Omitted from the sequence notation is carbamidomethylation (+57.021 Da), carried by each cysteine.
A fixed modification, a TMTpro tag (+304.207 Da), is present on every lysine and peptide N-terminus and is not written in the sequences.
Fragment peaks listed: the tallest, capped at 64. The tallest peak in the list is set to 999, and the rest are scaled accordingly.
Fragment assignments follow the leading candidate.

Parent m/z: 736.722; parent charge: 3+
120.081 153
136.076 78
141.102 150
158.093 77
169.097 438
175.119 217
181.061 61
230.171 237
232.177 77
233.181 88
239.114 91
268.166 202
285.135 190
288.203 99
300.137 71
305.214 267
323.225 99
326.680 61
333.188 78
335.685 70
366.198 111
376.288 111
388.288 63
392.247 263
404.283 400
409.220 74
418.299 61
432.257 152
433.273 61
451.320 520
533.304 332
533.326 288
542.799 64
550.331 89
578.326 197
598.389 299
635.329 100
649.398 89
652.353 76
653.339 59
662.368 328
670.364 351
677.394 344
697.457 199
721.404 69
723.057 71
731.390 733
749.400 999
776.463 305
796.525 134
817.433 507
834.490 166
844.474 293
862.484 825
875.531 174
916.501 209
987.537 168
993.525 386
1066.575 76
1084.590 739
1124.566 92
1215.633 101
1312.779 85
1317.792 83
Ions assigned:
- 120.081: imm(F)
- 141.102: int PA-CO
- 158.093: y_1-NH3
- 169.097: int PA
- 175.119: y_1
- 239.114: int HT
- 268.166: int PAV
- 285.135: int FH
- 300.137: int MPA
- 305.214: cleaved tag
- 326.680: y_6-H2O²⁺
- 333.188: y_3
- 335.685: y_6²⁺
- 376.288: a_1
- 404.283: b_1
- 409.220: y_7²⁺
- 432.257: y_4
- 533.304: y_5
- 533.326: b_2
- 542.799: y_10²⁺
- 652.353: y_6-H2O
- 653.339: y_6-NH3
- 662.368: b_3
- 670.364: y_6
- 721.404: a_4
- 731.390: b_4-H2O
- 749.400: b_4
- 817.433: y_7
- 834.490: a_5
- 844.474: b_5-H2O
- 862.484: b_5
- 916.501: y_8
- 987.537: y_9
- 993.525: b_6
- 1066.575: y_10-H2O
- 1084.590: y_10
- 1124.566: b_7
- 1215.633: y_11
Likeliest peptide: VEESLMMPAVFHTVASR, probability 0.99
PTMs: only the fixed ones | Monoisotopic mass: 2207.1403 Da | Matched intensity: 71% | Bond coverage: 15 of 16 | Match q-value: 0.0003 | Species: Rattus norvegicus | Measured neutral mass: 2207.144 Da | Stretches of unproven order: A15-S16

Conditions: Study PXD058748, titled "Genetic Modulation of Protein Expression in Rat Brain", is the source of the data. This one is from Rattus norvegicus. Experimental condition: material: whole brain. Enzymatic digestion was performed using trypsin. Mass spectrometer: Orbitrap Fusion. Fragmentation method: HCD.